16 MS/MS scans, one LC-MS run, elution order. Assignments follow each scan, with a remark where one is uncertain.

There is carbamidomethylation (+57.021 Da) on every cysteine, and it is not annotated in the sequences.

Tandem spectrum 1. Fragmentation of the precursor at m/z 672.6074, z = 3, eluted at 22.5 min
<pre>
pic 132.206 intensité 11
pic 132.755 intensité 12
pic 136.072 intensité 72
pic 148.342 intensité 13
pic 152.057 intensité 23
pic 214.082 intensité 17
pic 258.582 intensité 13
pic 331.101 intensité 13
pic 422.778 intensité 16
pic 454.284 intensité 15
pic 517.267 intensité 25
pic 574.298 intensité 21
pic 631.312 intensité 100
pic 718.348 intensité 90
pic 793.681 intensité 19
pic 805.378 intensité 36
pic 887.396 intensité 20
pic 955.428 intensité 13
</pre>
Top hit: GSSGS[+79.9663]PAHAESYSSGGGGQQK - uncertain; else GSS[+79.9663]GSPAHAESYSSGGGGQQK - outside chance; else GSSGSPAHAES[+79.9663]YSSGGGGQQK - outside chance
The doubt is over which residue is modified.
Fragment assignments, taking the likeliest candidate:
631.312: y7
718.348: y8
805.378: y9
517.267: y5
574.298: y6
887.396: y19-98(2+)
214.082: b3-18

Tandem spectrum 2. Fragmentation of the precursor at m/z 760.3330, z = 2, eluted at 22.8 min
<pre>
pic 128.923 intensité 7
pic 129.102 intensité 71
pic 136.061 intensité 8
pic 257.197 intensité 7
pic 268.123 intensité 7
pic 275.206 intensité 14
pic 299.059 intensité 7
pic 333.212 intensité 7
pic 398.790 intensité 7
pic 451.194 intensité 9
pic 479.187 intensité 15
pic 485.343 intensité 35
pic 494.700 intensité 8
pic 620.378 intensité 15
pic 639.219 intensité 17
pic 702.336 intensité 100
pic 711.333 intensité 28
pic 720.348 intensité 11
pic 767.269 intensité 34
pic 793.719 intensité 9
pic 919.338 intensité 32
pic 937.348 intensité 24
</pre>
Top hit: [-17.0265]-QETHCQST[+79.9663]PLKK - favoured; else [-17.0265]-QETHCQS[+79.9663]TPLKK - outside chance
The doubt is over which residue is modified.
Fragment assignments, taking the likeliest candidate:
129.102: y1-18
485.343: y4
767.269: b6
937.348: b8-98
639.219: b5
479.187: b4
275.206: y2
451.194: a4
257.197: y2-18

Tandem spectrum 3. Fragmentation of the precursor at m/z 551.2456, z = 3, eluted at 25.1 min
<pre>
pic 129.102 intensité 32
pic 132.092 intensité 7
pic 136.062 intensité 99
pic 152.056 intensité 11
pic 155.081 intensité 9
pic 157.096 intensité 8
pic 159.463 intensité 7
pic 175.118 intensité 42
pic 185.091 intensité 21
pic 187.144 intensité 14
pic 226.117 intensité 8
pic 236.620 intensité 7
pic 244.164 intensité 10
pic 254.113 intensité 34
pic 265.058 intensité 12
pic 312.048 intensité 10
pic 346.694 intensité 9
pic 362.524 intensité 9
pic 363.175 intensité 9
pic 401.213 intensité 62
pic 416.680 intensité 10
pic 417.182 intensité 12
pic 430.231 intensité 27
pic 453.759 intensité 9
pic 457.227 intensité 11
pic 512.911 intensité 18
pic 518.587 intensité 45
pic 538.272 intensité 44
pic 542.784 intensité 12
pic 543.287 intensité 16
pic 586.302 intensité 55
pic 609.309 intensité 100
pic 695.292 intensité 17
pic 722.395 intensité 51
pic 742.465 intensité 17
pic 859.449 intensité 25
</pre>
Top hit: SPS[+79.9663]ESPQHIAHPER - uncertain; else S[+79.9663]PSESPQHIAHPER - uncertain
The doubt is over which residue is modified.
Fragment assignments, taking the likeliest candidate:
609.309: y5
401.213: y3
586.302: y10(2+)
722.395: y6
518.587: prec-98(3+)
538.272: y4
175.118: y1
254.113: b3-98
430.231: y7(2+)
859.449: y7
185.091: b2
695.292: b7-98
543.287: y9(2+) M+1
542.784: y9(2+)
265.058: int. PS[+79.9663]
416.680: b8-98(2+)
363.175: int. PQH
226.117: int. PQ
157.096: a2

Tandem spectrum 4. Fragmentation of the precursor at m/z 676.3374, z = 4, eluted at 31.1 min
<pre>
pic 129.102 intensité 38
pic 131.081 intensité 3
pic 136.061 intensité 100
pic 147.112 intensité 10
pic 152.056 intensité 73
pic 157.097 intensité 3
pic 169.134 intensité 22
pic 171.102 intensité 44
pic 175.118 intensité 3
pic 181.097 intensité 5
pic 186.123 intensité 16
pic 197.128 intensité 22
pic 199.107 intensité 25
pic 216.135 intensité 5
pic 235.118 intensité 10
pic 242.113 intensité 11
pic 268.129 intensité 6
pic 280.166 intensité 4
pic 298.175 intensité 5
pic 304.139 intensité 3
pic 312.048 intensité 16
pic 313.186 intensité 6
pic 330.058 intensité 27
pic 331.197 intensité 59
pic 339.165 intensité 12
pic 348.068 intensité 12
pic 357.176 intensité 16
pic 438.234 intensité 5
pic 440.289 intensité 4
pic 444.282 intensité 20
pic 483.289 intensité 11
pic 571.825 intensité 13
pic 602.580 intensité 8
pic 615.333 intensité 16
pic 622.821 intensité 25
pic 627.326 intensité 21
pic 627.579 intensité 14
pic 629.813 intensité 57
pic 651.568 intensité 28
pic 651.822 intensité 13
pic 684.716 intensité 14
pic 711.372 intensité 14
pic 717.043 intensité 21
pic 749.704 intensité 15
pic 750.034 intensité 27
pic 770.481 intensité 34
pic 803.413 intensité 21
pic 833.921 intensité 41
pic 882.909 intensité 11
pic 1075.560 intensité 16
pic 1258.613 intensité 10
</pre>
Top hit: VPTSAPSLGKPNKS[+79.9663]PHSS[+79.9663]PTKLPSK - favoured; else VPTSAPSLGKPNKS[+79.9663]PHS[+79.9663]SPTKLPSK - outside chance
The doubt is over which residue is modified.
Fragment assignments, taking the likeliest candidate:
331.197: y3
629.813: y11(2+)
833.921: y15-98(2+)
129.102: y1-18
770.481: y7
651.568: y24(4+)
750.034: y20(3+) M+1
197.128: b2
169.134: a2
444.282: y4
357.176: int. PTSA
749.704: y20(3+)
651.822: y24(4+) M+1
483.289: int. PSLGK
882.909: y15(2+)
147.112: y1
1258.613: y11
313.186: y3-18
216.135: y2-18
438.234: b5-18
298.175: b3
280.166: b3-18
440.289: int. PTKL
157.097: y3-18(2+)

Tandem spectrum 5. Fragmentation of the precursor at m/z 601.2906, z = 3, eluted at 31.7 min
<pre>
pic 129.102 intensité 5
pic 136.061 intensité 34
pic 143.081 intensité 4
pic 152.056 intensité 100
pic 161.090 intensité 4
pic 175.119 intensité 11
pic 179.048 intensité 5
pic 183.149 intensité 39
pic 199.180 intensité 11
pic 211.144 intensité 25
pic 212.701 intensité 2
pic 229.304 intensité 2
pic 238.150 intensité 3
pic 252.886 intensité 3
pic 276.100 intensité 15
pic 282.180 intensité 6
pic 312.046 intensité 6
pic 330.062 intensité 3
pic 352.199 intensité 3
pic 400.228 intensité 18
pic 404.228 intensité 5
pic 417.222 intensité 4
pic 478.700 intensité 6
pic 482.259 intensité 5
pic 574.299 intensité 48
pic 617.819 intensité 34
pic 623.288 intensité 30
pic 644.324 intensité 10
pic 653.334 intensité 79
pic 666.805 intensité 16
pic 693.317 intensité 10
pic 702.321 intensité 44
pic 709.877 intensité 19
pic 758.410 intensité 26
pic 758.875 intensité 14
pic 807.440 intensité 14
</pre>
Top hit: STPLASPSPSPGRS[+79.9663]PQR - favoured; else STPLASPSPS[+79.9663]PGRSPQR - outside chance
The doubt is over which residue is modified.
Fragment assignments, taking the likeliest candidate:
653.334: y13-98(2+)
574.299: y11-98(2+)
702.321: y13(2+)
183.149: int. PL-28
617.819: y12-98(2+)
623.288: y11(2+)
758.410: y15-98(2+)
211.144: int. PL
709.877: y14-98(2+)
400.228: y3
666.805: y12(2+)
758.875: y14(2+)
175.119: y1
693.317: b14-17(2+)
282.180: int. PLA
482.259: y9-98(2+)
161.090: a2

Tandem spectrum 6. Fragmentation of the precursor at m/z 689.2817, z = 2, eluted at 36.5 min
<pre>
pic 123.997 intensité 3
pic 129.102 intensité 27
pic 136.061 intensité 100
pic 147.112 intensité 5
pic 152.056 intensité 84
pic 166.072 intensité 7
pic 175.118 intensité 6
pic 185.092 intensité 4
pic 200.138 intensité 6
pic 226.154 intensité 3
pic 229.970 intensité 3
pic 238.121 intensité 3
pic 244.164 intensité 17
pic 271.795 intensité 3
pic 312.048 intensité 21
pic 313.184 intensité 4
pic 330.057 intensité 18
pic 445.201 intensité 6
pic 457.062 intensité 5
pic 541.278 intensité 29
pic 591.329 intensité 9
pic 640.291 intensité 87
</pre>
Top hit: KGSGDYMPMS[+79.9663]PK - probable
Fragment assignments:
640.291: prec-98(2+)
541.278: y5-98
129.102: y1-18
244.164: y2
445.201: b5
147.112: y1
313.184: y3-98
226.154: y2-18

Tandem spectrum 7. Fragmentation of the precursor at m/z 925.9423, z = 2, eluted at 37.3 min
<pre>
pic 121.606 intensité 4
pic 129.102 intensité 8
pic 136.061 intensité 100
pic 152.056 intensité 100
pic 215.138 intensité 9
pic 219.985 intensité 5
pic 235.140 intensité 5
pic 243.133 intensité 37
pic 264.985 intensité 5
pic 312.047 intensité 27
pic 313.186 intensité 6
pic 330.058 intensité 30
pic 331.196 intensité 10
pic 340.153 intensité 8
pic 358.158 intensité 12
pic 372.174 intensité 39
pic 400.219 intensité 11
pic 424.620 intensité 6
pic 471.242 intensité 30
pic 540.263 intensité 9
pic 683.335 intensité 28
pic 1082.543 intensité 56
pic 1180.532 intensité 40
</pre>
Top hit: IEEVLSPEGSPSKS[+79.9663]PSK - favoured
Fragment assignments:
1082.543: y11-98
372.174: b3
243.133: b2
471.242: b4
358.158: int. EEV
400.219: y4-98
331.196: y3
215.138: a2
129.102: y1-18
313.186: y3-18

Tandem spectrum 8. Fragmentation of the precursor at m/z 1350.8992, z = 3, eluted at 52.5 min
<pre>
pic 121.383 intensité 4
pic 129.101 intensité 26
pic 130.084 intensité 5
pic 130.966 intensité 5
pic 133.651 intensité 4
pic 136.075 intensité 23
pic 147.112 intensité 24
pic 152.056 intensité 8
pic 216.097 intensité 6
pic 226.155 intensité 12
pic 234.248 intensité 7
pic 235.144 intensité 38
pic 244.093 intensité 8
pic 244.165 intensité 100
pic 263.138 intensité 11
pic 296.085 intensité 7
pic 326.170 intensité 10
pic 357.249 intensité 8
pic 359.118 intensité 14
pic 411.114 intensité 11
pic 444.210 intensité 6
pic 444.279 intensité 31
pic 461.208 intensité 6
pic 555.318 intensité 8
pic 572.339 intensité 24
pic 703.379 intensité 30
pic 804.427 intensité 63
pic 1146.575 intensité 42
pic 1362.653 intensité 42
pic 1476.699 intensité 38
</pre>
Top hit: YVES[+79.9663]DDEKPLDDETVNEDASNENSENDITMQSLPK - uncertain; else YVESDDEKPLDDETVNEDAS[+79.9663]NENSENDITMQSLPK - outside chance; else YVESDDEKPLDDET[+79.9663]VNEDASNENSENDITMQSLPK - outside chance
The doubt is over which residue is modified.
Fragment assignments, taking the likeliest candidate:
244.165: y2
804.427: y7
1362.653: y12
1146.575: y10
235.144: a2
1476.699: y13
444.279: y4
703.379: y6
129.101: y1-18
147.112: y1
572.339: y5
136.075: immonium Y
359.118: int. NED
226.155: y2-18
263.138: b2
326.170: int. PLD
244.093: int. NE
357.249: y3
461.208: int. DITM
444.210: int. ETVN
216.097: int. QS
130.084: y1-17

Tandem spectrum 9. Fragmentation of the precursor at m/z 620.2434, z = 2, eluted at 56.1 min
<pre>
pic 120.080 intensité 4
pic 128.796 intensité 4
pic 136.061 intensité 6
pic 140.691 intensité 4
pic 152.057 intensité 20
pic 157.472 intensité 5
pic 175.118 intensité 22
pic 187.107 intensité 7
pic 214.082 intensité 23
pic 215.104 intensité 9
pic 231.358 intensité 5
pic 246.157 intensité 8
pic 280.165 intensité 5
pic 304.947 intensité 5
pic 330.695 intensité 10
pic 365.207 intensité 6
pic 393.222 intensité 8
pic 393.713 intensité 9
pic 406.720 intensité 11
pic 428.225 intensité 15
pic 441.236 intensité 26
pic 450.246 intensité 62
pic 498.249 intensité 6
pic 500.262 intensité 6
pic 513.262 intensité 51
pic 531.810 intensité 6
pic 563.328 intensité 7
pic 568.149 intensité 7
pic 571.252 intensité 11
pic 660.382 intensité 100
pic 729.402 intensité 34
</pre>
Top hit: SGS[+79.9663]TS[+79.9663]PLGFAR - favoured; else S[+79.9663]GSTS[+79.9663]PLGFAR - outside chance
The doubt is over which residue is modified.
Fragment assignments, taking the likeliest candidate:
660.382: y6
450.246: y4
729.402: y7-98
214.082: b3-98
175.118: y1
571.252: prec-98(2+)
330.695: y6(2+)
393.222: y3
246.157: y2
563.328: y5
365.207: y7-98(2+)
120.080: immonium F

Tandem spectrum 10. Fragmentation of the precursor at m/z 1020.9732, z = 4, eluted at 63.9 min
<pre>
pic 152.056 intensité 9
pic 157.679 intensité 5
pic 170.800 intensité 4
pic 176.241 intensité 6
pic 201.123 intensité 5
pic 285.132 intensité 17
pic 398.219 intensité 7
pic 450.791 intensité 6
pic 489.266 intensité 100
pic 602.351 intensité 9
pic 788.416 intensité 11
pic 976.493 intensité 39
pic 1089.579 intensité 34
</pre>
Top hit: FHINWEDNTEKLEDAESS[+79.9663]NPNLQSLLSTDALPSASK - outside chance; else FHINWEDNTEKLEDAES[+79.9663]SNPNLQSLLSTDALPSASK - outside chance; else FHINWEDNTEKLEDAESSNPNLQS[+79.9663]LLSTDALPSASK - outside chance; else FHINWEDNT[+79.9663]EKLEDAESSNPNLQSLLSTDALPSASK - outside chance
The doubt is over which residue is modified.
Fragment assignments, taking the likeliest candidate:
489.266: y5
976.493: y10
1089.579: y11
285.132: b2
788.416: y8
602.351: y6
398.219: b3
201.123: int. SL

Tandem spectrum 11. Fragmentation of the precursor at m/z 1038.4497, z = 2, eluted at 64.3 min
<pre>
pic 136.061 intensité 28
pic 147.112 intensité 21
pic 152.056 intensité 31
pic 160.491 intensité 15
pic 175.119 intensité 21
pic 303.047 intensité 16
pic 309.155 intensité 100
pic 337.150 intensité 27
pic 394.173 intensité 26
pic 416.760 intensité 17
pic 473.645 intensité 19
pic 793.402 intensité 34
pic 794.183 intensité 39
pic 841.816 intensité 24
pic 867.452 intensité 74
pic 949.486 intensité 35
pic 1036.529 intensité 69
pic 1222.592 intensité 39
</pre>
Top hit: ES[+79.9663]GVGQTDWSGVEAGEFLK - uncertain; else ESGVGQT[+79.9663]DWSGVEAGEFLK - outside chance
The doubt is over which residue is modified.
Fragment assignments, taking the likeliest candidate:
1036.529: y10
1222.592: y11
949.486: y9
793.402: y7
147.112: y1

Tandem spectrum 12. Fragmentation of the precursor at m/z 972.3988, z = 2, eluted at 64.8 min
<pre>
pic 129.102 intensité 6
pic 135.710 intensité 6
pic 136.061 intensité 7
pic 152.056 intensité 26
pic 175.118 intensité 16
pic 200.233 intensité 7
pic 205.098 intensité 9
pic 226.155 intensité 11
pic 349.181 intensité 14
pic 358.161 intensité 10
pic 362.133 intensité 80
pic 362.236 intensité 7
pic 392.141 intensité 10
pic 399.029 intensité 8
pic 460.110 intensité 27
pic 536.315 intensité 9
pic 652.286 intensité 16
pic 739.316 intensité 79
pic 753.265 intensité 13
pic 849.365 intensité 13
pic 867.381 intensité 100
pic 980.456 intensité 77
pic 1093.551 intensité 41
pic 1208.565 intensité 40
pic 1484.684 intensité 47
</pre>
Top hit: S[+79.9663]YEFEDLLQSSSESSR - secure
Fragment assignments:
867.381: y8
362.133: b3-98
739.316: y7
980.456: y9
1484.684: y13
1093.551: y10
1208.565: y11
460.110: b3
175.118: y1
652.286: y6
349.181: y3
849.365: y8-18
753.265: b6-98
392.141: int. FED
358.161: int. EDL

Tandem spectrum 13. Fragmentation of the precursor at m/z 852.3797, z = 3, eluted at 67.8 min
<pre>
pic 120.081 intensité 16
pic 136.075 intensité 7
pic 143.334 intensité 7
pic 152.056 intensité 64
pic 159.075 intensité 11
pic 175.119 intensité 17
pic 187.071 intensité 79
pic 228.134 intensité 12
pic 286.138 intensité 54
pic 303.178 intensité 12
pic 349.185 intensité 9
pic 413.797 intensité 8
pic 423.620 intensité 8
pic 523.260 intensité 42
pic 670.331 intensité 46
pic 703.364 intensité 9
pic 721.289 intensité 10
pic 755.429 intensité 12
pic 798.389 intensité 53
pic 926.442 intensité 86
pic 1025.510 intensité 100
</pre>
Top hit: DAVFDGSSCIS[+79.9663]PTIVQQFGYQR - favoured; else DAVFDGSSCISPT[+79.9663]IVQQFGYQR - outside chance
The doubt is over which residue is modified.
Fragment assignments, taking the likeliest candidate:
1025.510: y8
926.442: y7
187.071: b2
286.138: b3
798.389: y6
670.331: y5
523.260: y4
175.119: y1
120.081: immonium F
228.134: int. VQ
303.178: y2
159.075: a2
703.364: y12-98(2+)
136.075: immonium Y

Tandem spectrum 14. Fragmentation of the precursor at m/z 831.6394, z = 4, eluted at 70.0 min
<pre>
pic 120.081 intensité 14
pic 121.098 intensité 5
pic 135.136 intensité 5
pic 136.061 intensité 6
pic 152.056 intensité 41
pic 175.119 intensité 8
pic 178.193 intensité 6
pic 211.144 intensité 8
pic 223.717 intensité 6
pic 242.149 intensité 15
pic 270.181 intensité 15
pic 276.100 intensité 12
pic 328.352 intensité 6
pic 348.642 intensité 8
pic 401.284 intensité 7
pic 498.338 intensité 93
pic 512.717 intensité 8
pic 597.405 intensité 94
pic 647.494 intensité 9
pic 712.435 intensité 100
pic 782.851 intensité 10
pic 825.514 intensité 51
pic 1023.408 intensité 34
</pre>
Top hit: RVS[+79.9663]SSS[+79.9663]ELDLPSGDHCEAGLLQLDVPLLR - outside chance; else RVSSS[+79.9663]S[+79.9663]ELDLPSGDHCEAGLLQLDVPLLR - outside chance; else RVSS[+79.9663]SS[+79.9663]ELDLPSGDHCEAGLLQLDVPLLR - outside chance; else RVS[+79.9663]S[+79.9663]SSELDLPSGDHCEAGLLQLDVPLLR - outside chance
The doubt is over which residue is modified.
Fragment assignments, taking the likeliest candidate:
712.435: y6
597.405: y5
498.338: y4
825.514: y7
1023.408: b9-98
242.149: int. LQ
120.081: b2-17(2+)
211.144: int. LP
175.119: y1
401.284: y3

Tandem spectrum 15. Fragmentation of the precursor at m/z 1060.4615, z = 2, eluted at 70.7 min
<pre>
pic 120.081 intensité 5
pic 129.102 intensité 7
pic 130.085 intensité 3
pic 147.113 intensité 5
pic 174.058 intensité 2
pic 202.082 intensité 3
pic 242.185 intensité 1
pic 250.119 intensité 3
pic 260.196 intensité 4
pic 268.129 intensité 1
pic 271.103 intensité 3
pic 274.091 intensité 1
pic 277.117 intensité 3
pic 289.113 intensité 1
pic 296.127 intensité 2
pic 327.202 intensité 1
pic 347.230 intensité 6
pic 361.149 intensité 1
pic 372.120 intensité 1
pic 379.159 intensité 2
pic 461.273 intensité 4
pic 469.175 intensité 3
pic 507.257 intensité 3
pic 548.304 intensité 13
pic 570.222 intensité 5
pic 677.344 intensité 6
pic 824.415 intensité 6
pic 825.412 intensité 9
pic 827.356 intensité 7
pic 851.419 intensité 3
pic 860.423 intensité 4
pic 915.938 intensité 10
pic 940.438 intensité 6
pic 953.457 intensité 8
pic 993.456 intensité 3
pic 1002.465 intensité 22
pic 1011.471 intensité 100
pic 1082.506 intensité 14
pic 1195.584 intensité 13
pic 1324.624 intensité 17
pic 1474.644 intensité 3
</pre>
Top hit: [+42.0106]-MES[+79.9663]PTKEIEEFESNSLK - probable; else [+42.0106]-MESPT[+79.9663]KEIEEFESNSLK - outside chance
The doubt is over which residue is modified.
Fragment assignments, taking the likeliest candidate:
1011.471: prec-98(2+)
1324.624: y11
1082.506: y9
548.304: y5
1195.584: y10
953.457: y8
129.102: y1-18
827.356: b7-98
347.230: y3
824.415: y7
677.344: y6
940.438: b8-98
147.113: y1
570.222: b5-98
120.081: immonium F
260.196: y2
461.273: y4
860.423: y15-98(2+)
277.117: int. EF
469.175: b4-98
1474.644: b12-98
202.082: int. SN
271.103: int. SNS-18
130.085: y1-17
174.058: b1
372.120: b3-98
327.202: int. PTK
242.185: y2-18
289.113: int. SNS

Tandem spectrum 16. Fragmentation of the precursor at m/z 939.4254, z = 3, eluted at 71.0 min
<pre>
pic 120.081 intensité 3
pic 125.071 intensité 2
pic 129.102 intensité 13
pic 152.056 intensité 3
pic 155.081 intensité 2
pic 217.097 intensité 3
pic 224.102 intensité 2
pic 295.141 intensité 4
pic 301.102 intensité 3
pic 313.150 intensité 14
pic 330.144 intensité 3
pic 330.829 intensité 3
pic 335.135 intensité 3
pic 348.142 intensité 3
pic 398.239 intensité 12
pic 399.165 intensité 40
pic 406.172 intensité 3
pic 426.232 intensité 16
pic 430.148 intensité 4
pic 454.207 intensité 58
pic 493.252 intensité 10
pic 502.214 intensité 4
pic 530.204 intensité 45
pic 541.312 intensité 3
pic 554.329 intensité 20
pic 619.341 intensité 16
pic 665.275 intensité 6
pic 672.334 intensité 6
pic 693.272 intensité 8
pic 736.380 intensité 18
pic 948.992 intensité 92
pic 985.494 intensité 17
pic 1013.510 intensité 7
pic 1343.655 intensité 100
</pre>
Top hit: [-17.0265]-QAFS[+79.9663]MYEPGSALKPFGGPPGDELTTR - probable
Fragment assignments:
1343.655: y13
948.992: y19(2+)
530.204: b5-98
399.165: b4-98
554.329: int. PGSALK
736.380: y14(2+)
985.494: y9
619.341: y5
426.232: int. PGSAL
313.150: int. PGSA
493.252: y9(2+)
693.272: b6-98
1013.510: y20(2+)
672.334: y13(2+)
120.081: immonium F
330.144: b3
155.081: a2

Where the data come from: This one is from Homo sapiens. Sample details: material: cancer cell line. Protein digestion was performed with trypsin. MS used: Q Exactive Plus.